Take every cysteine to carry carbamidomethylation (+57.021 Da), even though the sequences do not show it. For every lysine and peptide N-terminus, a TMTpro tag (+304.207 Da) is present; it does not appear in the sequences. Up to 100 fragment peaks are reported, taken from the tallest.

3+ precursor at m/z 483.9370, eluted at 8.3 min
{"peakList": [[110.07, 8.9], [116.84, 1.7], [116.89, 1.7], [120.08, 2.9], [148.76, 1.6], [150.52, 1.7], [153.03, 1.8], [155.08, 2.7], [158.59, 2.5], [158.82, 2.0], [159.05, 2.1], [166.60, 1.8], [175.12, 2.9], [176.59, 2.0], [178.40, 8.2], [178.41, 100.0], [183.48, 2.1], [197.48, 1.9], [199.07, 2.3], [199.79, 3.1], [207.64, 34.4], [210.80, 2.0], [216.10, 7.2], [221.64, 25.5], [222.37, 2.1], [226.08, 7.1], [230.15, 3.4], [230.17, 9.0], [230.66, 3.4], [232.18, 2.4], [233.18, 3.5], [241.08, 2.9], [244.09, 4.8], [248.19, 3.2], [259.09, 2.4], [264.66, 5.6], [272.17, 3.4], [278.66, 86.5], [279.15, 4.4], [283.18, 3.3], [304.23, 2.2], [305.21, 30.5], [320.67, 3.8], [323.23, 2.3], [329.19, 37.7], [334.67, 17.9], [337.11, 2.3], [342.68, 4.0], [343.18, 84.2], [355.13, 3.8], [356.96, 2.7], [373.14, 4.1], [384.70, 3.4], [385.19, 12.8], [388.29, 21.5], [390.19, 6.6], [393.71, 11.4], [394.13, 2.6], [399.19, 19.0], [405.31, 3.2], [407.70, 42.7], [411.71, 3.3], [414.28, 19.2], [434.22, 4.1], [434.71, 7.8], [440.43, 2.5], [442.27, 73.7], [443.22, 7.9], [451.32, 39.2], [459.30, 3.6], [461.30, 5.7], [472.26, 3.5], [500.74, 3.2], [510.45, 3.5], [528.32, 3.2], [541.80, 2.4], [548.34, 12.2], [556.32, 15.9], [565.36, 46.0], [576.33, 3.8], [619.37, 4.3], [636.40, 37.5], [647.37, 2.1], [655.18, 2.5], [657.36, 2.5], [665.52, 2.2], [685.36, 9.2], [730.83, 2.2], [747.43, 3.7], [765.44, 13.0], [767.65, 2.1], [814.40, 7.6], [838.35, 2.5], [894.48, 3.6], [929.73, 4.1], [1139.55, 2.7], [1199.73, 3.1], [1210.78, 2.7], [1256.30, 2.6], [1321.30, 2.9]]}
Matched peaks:
mz,ion
451.32,y1
565.36,y2
283.18,y2^2
636.40,y3
765.44,y4
894.48,y5
442.27,b1
221.64,b1^2
556.32,b2
278.66,b2^2
685.36,b3
343.18,b3^2
814.40,b4
407.70,b4^2
443.22,b5^2
548.34,y2-NH3
619.37,y3-NH3
747.43,y4-H2O
334.67,b3-NH3^2
399.19,b4-NH3^2
434.22,b5-H2O^2
434.71,b5-NH3^2
414.28,a1
528.32,a2
657.36,a3
216.10,int(NE-CO)
226.08,int(NE-H2O)
241.08,int(EE-H2O)
244.09,int(NE)
259.09,int(EE)
355.13,int(NEE-H2O)
373.14,int(NEE)
110.07,imm H
305.21,intact tag
Possible sequences:
1. HNEEANK: very strong, 99%
Mods: only the fixed ones
Formula: C49[13C]14H102N14[15N]4O20
Theoretical neutral mass: 1448.7869 Da
Error: +1.6 ppm
Intensity explained: 62%
Bond coverage: 6 of 6
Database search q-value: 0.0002
From protein: Chromosome alignment-maintaining phosphoprotein 1 (CHAMP1, Q96JM3)
Protein's organism: Homo sapiens
Neutral mass: 1448.789 Da
Residues whose order the peaks leave open: none

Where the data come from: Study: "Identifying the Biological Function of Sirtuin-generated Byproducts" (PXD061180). Sample species: Homo sapiens. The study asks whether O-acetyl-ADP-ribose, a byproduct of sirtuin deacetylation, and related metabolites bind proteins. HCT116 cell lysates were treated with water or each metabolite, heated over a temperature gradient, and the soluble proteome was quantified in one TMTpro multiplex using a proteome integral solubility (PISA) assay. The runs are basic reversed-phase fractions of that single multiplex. Conditions of this sample: strain: HCT116; material: cell lysate; extract: soluble fraction after 48-58 °C heat gradient; multiplexed treatments: water control, O-acetyl-ADP-ribose, ADP-ribose, nicotinamide, NAD, AMP (1 mM each). The peptides result from digestion with trypsin. Instrument and fragmentation method: Orbitrap Fusion Lumos, HCD.